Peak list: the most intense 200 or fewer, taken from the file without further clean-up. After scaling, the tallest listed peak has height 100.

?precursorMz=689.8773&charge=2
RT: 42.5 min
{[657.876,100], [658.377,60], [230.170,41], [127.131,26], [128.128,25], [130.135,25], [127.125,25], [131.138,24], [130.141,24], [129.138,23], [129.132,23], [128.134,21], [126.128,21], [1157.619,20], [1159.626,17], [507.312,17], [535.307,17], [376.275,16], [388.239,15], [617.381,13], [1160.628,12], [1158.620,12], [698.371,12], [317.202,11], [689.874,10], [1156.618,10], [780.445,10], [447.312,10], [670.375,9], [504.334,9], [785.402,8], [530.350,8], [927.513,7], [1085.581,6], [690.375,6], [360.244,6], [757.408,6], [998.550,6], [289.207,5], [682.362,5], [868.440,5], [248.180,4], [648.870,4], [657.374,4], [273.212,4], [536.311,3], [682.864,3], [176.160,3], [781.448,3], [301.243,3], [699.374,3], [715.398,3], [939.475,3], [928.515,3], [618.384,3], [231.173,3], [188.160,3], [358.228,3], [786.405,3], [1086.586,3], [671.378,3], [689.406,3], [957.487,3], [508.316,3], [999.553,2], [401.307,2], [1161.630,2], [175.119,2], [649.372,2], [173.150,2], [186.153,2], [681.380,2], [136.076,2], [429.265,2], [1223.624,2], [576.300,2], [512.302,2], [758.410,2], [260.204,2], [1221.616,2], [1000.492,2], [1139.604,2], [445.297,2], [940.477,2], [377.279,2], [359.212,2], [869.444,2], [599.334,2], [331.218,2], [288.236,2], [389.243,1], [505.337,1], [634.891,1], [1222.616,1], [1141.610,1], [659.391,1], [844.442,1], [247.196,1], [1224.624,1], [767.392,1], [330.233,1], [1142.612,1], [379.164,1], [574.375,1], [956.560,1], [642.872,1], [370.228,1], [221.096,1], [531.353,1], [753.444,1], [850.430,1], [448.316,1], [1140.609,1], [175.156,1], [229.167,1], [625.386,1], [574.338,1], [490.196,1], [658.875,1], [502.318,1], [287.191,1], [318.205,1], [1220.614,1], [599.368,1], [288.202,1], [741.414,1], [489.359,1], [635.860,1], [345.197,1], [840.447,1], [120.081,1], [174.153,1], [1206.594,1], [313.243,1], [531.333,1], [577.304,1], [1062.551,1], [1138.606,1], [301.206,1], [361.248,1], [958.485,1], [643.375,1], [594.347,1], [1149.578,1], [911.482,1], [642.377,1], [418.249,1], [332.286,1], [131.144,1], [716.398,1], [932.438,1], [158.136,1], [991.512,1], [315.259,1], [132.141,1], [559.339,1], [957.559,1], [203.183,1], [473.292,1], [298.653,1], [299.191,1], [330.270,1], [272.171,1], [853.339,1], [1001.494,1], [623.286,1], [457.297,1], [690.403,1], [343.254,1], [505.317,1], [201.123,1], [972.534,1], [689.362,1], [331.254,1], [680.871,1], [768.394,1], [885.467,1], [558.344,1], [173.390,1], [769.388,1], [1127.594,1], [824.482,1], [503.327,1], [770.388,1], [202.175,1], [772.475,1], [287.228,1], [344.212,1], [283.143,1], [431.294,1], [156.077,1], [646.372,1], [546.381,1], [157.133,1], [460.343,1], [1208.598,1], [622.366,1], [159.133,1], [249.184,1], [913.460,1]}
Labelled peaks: 376.275 [y1], 447.312 [y2], 594.347 [y3], 681.380 [y4], 844.442 [y5], 991.512 [y6], 1062.551 [y7], 317.202 [b1], 388.239 [b2], 535.307 [b3], 698.371 [b4], 785.402 [b5], 932.438 [b6], 530.350 [y3-CH4SO], 617.381 [y4-CH4SO], 780.445 [y5-CH4SO], 927.513 [y6-CH4SO], 998.550 [y7-CH4SO], 370.228 [b2-H2O], 767.392 [b5-H2O], 868.440 [b6-CH4SO], 939.475 [b7-CH4SO], 289.207 [a1], 360.244 [a2], 507.312 [a3], 670.375 [a4], 757.408 [a5], 657.876 [prec-CH4SO^2+], 680.871 [prec-H2O^2+], 689.874 [prec^2+], 120.081 [Imm-F], 136.076 [Imm-Y], 230.170 [cleaved tag], 126.128 [reporter ion], 127.125 [reporter ion], 127.131 [reporter ion], 128.128 [reporter ion], 128.134 [reporter ion], 129.132 [reporter ion], 129.138 [reporter ion], 130.135 [reporter ion], 130.141 [reporter ion], 131.138 [reporter ion], 131.144 [reporter ion], 132.141 [reporter ion isotope], 231.173 [cleaved tag isotope], 318.205 [b1 isotope], 361.248 [a2 isotope], 377.279 [y1 isotope], 389.243 [b2 isotope], 448.316 [y2 isotope], 508.316 [a3 isotope], 531.353 [y3-CH4SO isotope], 536.311 [b3 isotope], 618.384 [y4-CH4SO isotope], 658.377 [prec-CH4SO^2+ isotope], 658.875 [prec-CH4SO^2+ 2nd isotope], 671.378 [a4 isotope], 690.375 [prec^2+ isotope], 699.374 [b4 isotope], 758.410 [a5 isotope], 768.394 [b5-H2O isotope], 781.448 [y5-CH4SO isotope], 786.405 [b5 isotope], 869.444 [b6-CH4SO isotope], 928.515 [y6-CH4SO isotope], 940.477 [b7-CH4SO isotope], 999.553 [y7-CH4SO isotope]
Suggested sequence: (tmt)-SAFYSM(ox)AK(tmt) (99%)
Modifications: a TMT 6/10/11-plex tag on the N-terminus, oxidation on M6 and a TMT 6/10/11-plex tag on K8
Chemical formula: C57[13C]8H101N11[15N]2O17S
Error: +2.3 ppm
Explained intensity: 74%
Cleavages seen: 7 of 7
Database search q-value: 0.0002
Protein match: ABC-type glutathione-S-conjugate transporter (MRP, Q7KTC0)
Species: Drosophila melanogaster
Neutral mass: 1377.740 Da

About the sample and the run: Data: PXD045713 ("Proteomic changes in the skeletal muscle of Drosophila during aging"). Organism of origin: Drosophila melanogaster. Cleavage enzyme: trypsin. Precursors were fragmented using HCD; instrument: Orbitrap Fusion.